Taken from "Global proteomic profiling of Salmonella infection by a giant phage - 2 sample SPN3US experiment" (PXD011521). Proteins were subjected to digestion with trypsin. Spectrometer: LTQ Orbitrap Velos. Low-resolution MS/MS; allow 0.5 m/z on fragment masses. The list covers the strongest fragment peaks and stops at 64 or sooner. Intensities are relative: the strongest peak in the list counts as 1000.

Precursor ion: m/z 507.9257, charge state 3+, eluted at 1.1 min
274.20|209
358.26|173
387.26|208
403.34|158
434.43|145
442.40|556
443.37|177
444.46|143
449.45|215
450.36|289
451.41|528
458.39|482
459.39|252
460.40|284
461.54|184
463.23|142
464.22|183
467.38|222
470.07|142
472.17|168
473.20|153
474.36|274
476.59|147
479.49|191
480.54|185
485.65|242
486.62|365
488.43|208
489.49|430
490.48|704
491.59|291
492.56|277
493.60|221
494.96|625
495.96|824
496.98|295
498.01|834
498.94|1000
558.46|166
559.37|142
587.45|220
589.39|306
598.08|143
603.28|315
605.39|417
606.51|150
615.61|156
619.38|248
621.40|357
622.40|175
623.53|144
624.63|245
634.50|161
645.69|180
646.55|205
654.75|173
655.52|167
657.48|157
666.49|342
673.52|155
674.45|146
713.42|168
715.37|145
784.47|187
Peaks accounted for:
  274.20 y2
  358.26 b6(2+)
  387.26 y3
  451.41 b8(2+)
  458.39 y4
  474.36 b4
  587.45 b5
  621.40 y5
  622.40 y5 M+1
  715.37 b6
Sequence: SRDDLQSVM(diox)ALVR, fairly high, 85%
Calculated mass: 1520.7617 Da
Matched intensity: 16%
Cleavages seen: 7 of 12
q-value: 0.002